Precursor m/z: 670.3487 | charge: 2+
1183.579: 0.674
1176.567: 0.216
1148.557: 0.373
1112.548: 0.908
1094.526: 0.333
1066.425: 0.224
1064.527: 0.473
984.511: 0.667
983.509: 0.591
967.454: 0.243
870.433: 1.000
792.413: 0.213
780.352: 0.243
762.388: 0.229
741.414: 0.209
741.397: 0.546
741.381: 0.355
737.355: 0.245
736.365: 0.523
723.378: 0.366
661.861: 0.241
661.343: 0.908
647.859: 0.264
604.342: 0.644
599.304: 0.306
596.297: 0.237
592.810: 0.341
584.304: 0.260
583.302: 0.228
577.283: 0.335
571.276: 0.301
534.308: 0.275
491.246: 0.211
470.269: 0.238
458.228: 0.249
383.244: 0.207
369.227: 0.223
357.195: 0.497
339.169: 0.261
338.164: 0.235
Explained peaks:
| m/z | ion |
|---|---|
| 604.342 | y5 |
| 741.381 | y6 |
| 870.433 | y7 |
| 983.509 | y8 |
| 1112.548 | y9 |
| 1183.579 | y10 |
| 470.269 | b4 |
| 599.304 | b5 |
| 736.365 | b6 |
| 1064.527 | b9 |
| 723.378 | y6-18 |
| 583.302 | y10-18^2+ |
| 339.169 | b3-18 |
| 1176.567 | b10-17 |
| 661.343 | precursor-18^2+ |
| 984.511 | y8 iso1 |
Best hit: [+57.0215]-VAEIEHAEKEK
Confidence in the match: leaning, 75%
Also possible: nothing close
Neutral mass: 1338.683 Da

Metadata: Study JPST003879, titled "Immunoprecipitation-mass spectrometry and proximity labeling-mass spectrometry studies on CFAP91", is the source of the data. Sample origin: Mus musculus. Recorded for this sample: method: nanoLC-MS/MS, timsTOF Pro. Protein digestion was performed with trypsin.